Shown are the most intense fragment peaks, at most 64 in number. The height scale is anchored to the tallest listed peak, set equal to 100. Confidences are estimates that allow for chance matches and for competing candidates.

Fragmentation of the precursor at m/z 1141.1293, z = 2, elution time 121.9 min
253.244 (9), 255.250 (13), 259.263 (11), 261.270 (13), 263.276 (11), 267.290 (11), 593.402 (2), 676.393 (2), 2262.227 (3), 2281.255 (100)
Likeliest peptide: [TMTpro]-NSGLPITSAADLEDAAK[TMTpro]
Conf.: 60%
Observed mass: 2280.244 Da
Ions assigned: 593.402 -> y3 +AAK[TMTpro]; 676.393 -> b4; 2281.255 -> parent

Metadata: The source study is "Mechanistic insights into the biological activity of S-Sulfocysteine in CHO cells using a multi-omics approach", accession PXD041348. The sample was taken from Cricetulus griseus. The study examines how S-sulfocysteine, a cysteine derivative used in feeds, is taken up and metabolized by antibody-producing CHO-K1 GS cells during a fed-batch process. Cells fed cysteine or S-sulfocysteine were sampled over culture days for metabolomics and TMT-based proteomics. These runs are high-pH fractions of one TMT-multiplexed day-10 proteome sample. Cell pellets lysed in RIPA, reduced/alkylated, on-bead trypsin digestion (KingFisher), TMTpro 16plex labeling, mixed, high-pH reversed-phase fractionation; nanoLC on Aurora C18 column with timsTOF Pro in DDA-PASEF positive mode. The sample: run type: fraction series; strain: CHO-K1 GS; material: cells; extract: tryptic peptides, high pH reversed-phase fraction; fraction: fraction 2. The protease here was trypsin. Note that the instrument was timsTOF Pro.